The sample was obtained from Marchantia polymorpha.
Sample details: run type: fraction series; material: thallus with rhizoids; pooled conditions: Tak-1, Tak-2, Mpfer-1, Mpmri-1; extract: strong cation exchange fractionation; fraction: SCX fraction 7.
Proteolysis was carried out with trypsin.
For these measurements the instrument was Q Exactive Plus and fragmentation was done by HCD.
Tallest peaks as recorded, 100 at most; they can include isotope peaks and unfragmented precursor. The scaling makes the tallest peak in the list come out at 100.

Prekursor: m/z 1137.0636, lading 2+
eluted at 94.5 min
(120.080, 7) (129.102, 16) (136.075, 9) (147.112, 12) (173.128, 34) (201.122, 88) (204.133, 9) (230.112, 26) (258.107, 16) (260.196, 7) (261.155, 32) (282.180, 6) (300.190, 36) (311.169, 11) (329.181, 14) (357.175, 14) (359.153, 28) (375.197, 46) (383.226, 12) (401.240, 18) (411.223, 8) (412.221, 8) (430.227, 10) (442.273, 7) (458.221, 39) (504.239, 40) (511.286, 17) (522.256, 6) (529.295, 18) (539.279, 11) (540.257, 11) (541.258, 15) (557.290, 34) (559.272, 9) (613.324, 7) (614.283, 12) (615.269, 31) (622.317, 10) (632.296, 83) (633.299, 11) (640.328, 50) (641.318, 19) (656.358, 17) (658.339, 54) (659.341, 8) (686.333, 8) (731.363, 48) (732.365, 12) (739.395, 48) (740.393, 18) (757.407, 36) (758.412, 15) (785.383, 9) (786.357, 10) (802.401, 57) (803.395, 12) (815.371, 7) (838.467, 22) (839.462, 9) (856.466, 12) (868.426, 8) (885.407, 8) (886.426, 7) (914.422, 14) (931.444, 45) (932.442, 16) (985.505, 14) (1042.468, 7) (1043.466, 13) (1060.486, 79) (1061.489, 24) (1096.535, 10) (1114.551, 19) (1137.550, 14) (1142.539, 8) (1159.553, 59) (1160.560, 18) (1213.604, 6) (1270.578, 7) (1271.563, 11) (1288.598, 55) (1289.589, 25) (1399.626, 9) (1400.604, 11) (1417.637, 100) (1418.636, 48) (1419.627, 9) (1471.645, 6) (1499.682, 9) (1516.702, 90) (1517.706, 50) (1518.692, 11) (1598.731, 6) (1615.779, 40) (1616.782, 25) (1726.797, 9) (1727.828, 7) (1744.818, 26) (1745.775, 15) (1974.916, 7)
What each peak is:
y1 +K 147.112
y2 +G 204.133
y3 +G 261.155
y4 +N 375.197
y5 +E 504.239
y6 +Q 632.296
y7 +V 731.363
y8 +A 802.401
y9 +E 931.444
y10 +E 1060.486
y11 +V 1159.553
y12 +E 1288.598
y13 +E 1417.637
y14 +V 1516.702
y15 +V 1615.779
y16 +E 1744.818
b2 +TV 201.122
b3 +V 300.190
b4 +T 401.240
b5 +Q 529.295
b6 +E 658.339
b7 +V 757.407
b8 +V 856.466
b10 +EE 1114.551
y1-H2O 129.102
y6-H2O 614.283
y6-NH3 615.269
y8-NH3 785.383
y9-NH3 914.422
y10-H2O 1042.468
y10-NH3 1043.466
y12-H2O 1270.578
y12-NH3 1271.563
y13-H2O 1399.626
y13-NH3 1400.604
y14-NH3 1499.682
y16-H2O 1726.797
b3-H2O 282.180
b4-H2O 383.226
b5-H2O 511.286
b6-H2O 640.328
b7-H2O 739.395
b8-H2O 838.467
a2 173.128
internal TQ 230.112
internal QE 258.107
internal VTQ-H2O 311.169
internal VTQ 329.181
internal QEV 357.175
internal TQE 359.153
internal VTQE 458.221
y6 13C 633.299
b6 13C 659.341
y7 13C 732.365
b7-H2O 13C 740.393
b7 13C 758.412
b8-H2O 13C 839.462
y9 13C 932.442
y10 13C 1061.489
y11 13C 1160.560
y13 13C 1418.636
y14 13C 1517.706
y15 13C 1616.782
Interpretation: TVVTQEVVEEVEEAVQENGGK (confidence 0.99)
Monoisotopic mass: 2272.1071 Da
Share of listed intensity explained: 82%
Bonds covered: 19 of 20
Protein match: Nucleolar protein 56 (AXG93_2415s1090, A0A176VUP9)
Residues: 561-581
Taxon: Marchantia polymorpha
Precursor neutral mass: 2272.113 Da